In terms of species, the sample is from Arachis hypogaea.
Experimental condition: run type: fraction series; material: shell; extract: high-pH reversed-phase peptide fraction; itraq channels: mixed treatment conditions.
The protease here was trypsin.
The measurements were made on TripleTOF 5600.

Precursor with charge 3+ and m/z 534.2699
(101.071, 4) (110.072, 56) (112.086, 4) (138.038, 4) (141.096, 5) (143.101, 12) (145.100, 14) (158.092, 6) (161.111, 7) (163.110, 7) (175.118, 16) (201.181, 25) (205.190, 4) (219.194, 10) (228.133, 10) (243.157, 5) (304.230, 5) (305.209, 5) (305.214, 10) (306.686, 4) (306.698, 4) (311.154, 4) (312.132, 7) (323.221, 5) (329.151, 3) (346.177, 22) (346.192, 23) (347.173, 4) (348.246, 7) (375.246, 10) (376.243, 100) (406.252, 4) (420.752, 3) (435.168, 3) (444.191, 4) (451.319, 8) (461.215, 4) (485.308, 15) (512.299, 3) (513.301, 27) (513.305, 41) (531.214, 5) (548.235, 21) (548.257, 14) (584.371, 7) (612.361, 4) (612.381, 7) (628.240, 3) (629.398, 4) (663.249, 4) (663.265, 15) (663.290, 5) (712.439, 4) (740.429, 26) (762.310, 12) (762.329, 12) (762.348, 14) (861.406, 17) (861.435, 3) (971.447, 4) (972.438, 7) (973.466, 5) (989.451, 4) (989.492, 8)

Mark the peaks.
175.118 = y1, 347.173 = y3, 461.215 = y4, 548.235 = y5, 663.265 = y6, 762.329 = y7, 861.406 = y8, 989.451 = y9, 376.243 = b1, 513.305 = b2, 612.381 = b3, 306.698 = b3(2+), 740.429 = b4, 158.092 = y1-NH3, 329.151 = y3-H2O, 444.191 = y4-NH3, 531.214 = y5-NH3, 971.447 = y9-H2O, 972.438 = y9-NH3, 348.246 = a1, 485.308 = a2, 584.371 = a3, 712.439 = a4, 228.133 = int VQ, 101.071 = imm Q, 110.072 = imm H, 112.086 = imm R-NH3, 305.209 = cleaved tag

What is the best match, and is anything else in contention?
(+304.21)-AHVQVVDSNGDR
Probability: 99%

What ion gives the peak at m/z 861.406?
The peak at m/z 861.406 is assigned to y8, which represents the last 8 residues (VVDSNGDR), charge 1+.

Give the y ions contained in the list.
y1, y3, y4, y5, y6, y7, y8 and y9.